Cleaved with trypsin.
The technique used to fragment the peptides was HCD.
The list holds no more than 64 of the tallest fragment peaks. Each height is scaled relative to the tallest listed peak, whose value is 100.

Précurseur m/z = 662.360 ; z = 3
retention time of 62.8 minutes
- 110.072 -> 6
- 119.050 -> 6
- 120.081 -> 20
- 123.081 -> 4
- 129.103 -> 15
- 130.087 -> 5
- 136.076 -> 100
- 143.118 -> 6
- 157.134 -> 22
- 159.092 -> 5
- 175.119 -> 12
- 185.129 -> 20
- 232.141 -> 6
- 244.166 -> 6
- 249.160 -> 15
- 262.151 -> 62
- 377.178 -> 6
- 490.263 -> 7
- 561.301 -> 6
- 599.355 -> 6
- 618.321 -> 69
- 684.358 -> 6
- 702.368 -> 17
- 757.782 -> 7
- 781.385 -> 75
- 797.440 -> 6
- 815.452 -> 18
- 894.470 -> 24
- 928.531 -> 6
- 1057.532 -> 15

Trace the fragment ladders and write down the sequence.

From precursor m/z 662.360 and charge 3+, the neutral mass comes to 1984.058 Da.

y series (read from the C-terminus; start 19.018, water plus a proton):
y1 175.119: +156.101 = R
y2 262.151: +87.032 = S
y3 377.178: +115.027 = D
y4 490.263: +113.085 = L/I
y5 561.301: +71.038 = A
y6 618.321: +57.020 = G
y7 781.385: +163.064 = Y
y8 894.470: +113.085 = L/I
y9 1057.532: +163.062 = Y
Mass difference, last y ion to MH+: 927.53 = an unassigned stretch

b ions read from the N-terminal end; the starting point is a proton (1.007):
b2 185.129: +184.122 = tentatively A + L/I, order unknown
b? 702.368: +517.239 = an unassigned stretch
b? 815.452: +113.084 = L/I
b? 928.531: +113.079 = L/I

From these steps alone: [184.122][517.239]LLYLYGALDSR. Mass does not tell L from I, so L stands for either.

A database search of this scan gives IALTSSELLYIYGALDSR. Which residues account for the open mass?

The gap of 184.122 is IA, calculated 184.121.
The gap of 517.239 is LTSSE, calculated 517.238.
Whole peptide: calculated 1984.052 Da, measured 1984.058.

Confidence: very high
Fragment assignments:
- immonium Y, 136.076
- y7+, 781.385
- y6+, 618.321
- y2+, 262.151
- y8+, 894.470
- a2+, 157.134
- b2+, 185.129
- b8+, 815.452
- b7+, 702.368
- y9+, 1057.532
- y1+, 175.119
- y4+, 490.263
- y5+, 561.301
- b9+, 928.531
- b7-H2O+, 684.358
- y3+, 377.178
- b8-H2O+, 797.440